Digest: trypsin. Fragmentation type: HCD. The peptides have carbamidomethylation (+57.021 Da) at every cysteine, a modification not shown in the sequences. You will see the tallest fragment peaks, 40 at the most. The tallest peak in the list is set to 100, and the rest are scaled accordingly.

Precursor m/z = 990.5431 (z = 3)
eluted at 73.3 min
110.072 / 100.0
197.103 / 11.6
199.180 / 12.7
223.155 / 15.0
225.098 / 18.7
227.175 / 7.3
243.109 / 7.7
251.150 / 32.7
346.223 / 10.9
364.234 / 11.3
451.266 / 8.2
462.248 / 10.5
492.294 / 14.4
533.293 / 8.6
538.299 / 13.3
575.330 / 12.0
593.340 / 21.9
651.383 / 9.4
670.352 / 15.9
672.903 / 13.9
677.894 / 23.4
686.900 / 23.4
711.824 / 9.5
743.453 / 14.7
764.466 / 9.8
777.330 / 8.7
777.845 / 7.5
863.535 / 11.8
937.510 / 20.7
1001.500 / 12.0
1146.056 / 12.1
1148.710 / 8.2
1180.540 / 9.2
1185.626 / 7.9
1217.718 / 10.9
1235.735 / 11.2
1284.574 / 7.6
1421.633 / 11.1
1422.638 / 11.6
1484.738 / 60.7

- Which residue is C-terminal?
  Lysine (K)

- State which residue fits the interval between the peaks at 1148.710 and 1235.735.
  The spacing comes out at 87.025. That corresponds to serine (S), residue mass 87.032.

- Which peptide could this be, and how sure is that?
  LLSHSLLVTLASHLPSDFTPAVHASLDK
How sure: 99%

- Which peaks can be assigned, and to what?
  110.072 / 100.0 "Imm-H"
197.103 / 11.6 "internal-SH-CO"
199.180 / 12.7 "a2"
223.155 / 15.0 "internal-HL-CO"
225.098 / 18.7 "internal-SH"
227.175 / 7.3 "b2"
243.109 / 7.7 "unknown"
251.150 / 32.7 "internal-HL"
346.223 / 10.9 "unknown"
364.234 / 11.3 "unknown"
451.266 / 8.2 "b4"
462.248 / 10.5 "unknown"
492.294 / 14.4 "unknown"
533.293 / 8.6 "y5"
538.299 / 13.3 "b5"
575.330 / 12.0 "unknown"
593.340 / 21.9 "unknown"
651.383 / 9.4 "b6"
670.352 / 15.9 "y6"
672.903 / 13.9 "unknown"
677.894 / 23.4 "b13-H2O^2"
686.900 / 23.4 "b13^2"
711.824 / 9.5 "unknown"
743.453 / 14.7 "unknown"
764.466 / 9.8 "b7"
777.330 / 8.7 "unknown"
777.845 / 7.5 "unknown"
863.535 / 11.8 "b8"
937.510 / 20.7 "y9"
1001.500 / 12.0 "unknown"
1146.056 / 12.1 "unknown"
1148.710 / 8.2 "b11"
1180.540 / 9.2 "unknown"
1185.626 / 7.9 "y11"
1217.718 / 10.9 "b12-H2O"
1235.735 / 11.2 "b12"
1284.574 / 7.6 "unknown"
1421.633 / 11.1 "unknown"
1422.638 / 11.6 "unknown"
1484.738 / 60.7 "y14"

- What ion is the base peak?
  m/z 110.072 is identified as Imm-H, representing the immonium ion of histidine.